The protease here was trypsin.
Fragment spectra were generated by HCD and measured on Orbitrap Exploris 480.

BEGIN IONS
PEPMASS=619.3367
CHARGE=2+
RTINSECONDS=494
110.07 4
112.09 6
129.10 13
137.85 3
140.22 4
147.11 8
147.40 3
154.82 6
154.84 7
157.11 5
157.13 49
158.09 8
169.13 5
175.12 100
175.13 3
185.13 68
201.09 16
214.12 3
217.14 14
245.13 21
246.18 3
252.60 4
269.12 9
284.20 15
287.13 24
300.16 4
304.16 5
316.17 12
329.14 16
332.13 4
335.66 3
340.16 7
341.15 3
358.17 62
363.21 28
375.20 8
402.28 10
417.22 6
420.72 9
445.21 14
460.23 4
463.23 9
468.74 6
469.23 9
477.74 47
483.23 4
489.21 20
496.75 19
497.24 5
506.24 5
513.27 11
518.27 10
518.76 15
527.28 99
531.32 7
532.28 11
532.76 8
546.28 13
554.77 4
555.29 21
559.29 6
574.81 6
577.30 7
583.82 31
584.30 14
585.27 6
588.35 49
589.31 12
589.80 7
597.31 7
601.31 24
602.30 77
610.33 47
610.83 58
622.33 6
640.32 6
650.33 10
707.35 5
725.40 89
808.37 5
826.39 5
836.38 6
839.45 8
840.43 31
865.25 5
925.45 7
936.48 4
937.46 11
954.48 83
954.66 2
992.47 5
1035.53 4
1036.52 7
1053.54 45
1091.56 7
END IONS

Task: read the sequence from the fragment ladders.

Converting the precursor at m/z 619.3367 (2+) to neutral mass gives 1236.659 Da.

y fragments, read from the C-terminus, starting with one water and one proton (19.018):
y1 147.11: +128.09 = K
y2 246.18: +99.07 = V
y3 402.28: +156.10 = R
y4 531.32: +129.04 = E
y5 588.35: +57.03 = G
y6 725.40: +137.05 = H
y7 840.43: +115.03 = D
y8 954.48: +114.05 = N
y9 1053.54: +99.06 = V
Interval from the last y ion to the full peptide (MH+): 184.13 = maybe A + L/I; order not shown

b-ion series, N-terminus onward, starting at 1.007 (a proton):
b2 185.13: +184.12 = maybe A + L/I; order not shown
b3 284.20: +99.07 = V
b5 513.27: +229.07 = maybe D + N; order not shown
b6 650.33: +137.06 = H
b7 707.35: +57.02 = G
b8 836.38: +129.03 = E
b10 1091.56: +255.18 = maybe R + V; order not shown
Gap between the last b ion and the whole peptide (MH+, less water): 128.10 = K

Putting the steps together: {184.12}VNDHGERVK. This is not a full sequence.

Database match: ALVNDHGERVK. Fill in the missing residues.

- AL: calculated 184.121, observed 184.12
Total: 1236.657 Da calculated, 1236.659 Da from the precursor.

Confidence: 0.99
Assigned peaks:
147.11	y1 +K
246.18	y2 +V
402.28	y3 +R
531.32	y4 +E
588.35	y5 +G
725.40	y6 +H
363.21	y6²⁺
840.43	y7 +D
420.72	y7²⁺
954.48	y8 +N
477.74	y8²⁺
1053.54	y9 +V
527.28	y9²⁺
583.82	y10²⁺ +L
185.13	b2 +AL
284.20	b3 +V
513.27	b5 +ND
650.33	b6 +H
707.35	b7 +G
836.38	b8 +E
496.75	b9²⁺ +R
1091.56	b10 +V
546.28	b10²⁺
129.10	y1-H2O
937.46	y8-NH3
468.74	y8-H2O²⁺
469.23	y8-NH3²⁺
1035.53	y9-H2O
1036.52	y9-NH3
518.27	y9-H2O²⁺
518.76	y9-NH3²⁺
574.81	y10-H2O²⁺
157.13	a2
622.33	a6
610.33	p-H2O²⁺
610.83	p-NH3²⁺
214.12	int VN
329.14	int VND
110.07	imm. H
112.09	imm. R-NH3